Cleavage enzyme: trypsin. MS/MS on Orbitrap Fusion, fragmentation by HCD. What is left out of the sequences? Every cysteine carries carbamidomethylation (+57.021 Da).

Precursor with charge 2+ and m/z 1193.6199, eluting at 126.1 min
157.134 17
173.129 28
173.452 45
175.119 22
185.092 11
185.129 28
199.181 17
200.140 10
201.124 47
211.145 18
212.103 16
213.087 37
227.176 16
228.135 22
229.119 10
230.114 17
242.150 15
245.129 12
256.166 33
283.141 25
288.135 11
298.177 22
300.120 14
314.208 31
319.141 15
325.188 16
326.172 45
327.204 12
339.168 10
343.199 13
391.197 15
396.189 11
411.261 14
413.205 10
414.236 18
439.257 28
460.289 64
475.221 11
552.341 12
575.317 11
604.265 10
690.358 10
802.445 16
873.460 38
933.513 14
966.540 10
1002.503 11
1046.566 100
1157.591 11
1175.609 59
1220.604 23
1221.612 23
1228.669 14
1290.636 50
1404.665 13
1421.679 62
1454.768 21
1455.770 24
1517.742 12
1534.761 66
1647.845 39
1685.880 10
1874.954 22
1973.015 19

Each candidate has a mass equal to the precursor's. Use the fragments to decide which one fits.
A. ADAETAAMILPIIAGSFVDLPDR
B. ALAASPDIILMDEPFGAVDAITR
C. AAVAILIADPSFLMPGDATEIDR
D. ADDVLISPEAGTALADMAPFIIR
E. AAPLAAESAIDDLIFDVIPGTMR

B, i.e. ALAASPDIILMDEPFGAVDAITR. Matching b and y ions: 1 for A, 15 for B, 2 for C, 1 for D and 1 for E.

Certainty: confident, 99%
Peak labels:
175.119,y1
460.289,y4
575.317,y5
802.445,y8
1046.566,y10
1175.609,y11
1290.636,y12
1421.679,y13
1534.761,y14
1647.845,y15
1973.015,y18
185.129,b2
256.166,b3
327.204,b4
414.236,b5
1157.591,y11-H2O
1517.742,y14-NH3
157.134,a2
185.092,int(SP)
199.181,int(II-CO)
201.124,int(DI-CO)
212.103,int(AAS-H2O)
213.087,int(PD)
227.176,int(II)
228.135,int(GAV)
229.119,int(DI)
230.114,int(AAS)
245.129,int(PF)
300.120,int(SPD)
326.172,int(PDI)
343.199,int(LAAS)
413.205,int(SPDI)
439.257,int(PDII)
552.341,int(PDIIL)